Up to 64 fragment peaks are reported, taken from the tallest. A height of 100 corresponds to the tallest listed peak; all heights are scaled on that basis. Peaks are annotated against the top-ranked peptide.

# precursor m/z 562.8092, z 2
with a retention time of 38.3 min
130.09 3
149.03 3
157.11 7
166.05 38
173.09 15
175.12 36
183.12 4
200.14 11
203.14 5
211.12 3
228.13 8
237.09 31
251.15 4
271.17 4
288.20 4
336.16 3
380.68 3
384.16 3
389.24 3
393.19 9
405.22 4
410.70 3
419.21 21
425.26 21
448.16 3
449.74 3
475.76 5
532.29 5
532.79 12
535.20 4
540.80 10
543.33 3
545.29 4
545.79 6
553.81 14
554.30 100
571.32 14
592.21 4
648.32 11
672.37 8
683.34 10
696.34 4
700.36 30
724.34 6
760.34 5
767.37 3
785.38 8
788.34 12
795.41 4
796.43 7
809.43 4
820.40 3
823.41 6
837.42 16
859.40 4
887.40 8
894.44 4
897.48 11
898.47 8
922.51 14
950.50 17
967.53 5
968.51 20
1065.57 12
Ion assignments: y1 at 175.12; y2 at 288.20; y3 at 425.26; y4 at 554.30; y5 at 683.34; y6 at 796.43; y7 at 897.48; y8 at 968.51; b5 at 571.32; b6 at 700.36; b7 at 837.42; b7(2+) at 419.21; b8 at 950.50; b8(2+) at 475.76; y1-H2O at 157.11; y2-NH3 at 271.17; b2-NH3 at 211.12; b7-NH3 at 820.40; b7-NH3(2+) at 410.70; a5 at 543.33; a6 at 672.37; a7 at 809.43; a8 at 922.51; parent-H2O(2+) at 553.81; int. AT at 173.09; int. HL at 251.15
Match: RATLEEHLR [99%]
Modifications: none | Chemical formula: C47H81N17O15 | Error: -5.3 ppm | Bonds covered: 8 of 8 | Measured neutral mass: 1123.604 Da | Order not fixed by the main ion series: none

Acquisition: Sample organism: Homo sapiens. Sample details: run type: fraction series; strain: HEK293; material: cells; dose: 250 µg peptide; fraction: 06. Enzyme used for proteolysis: trypsin. Fragmentation type: HCD.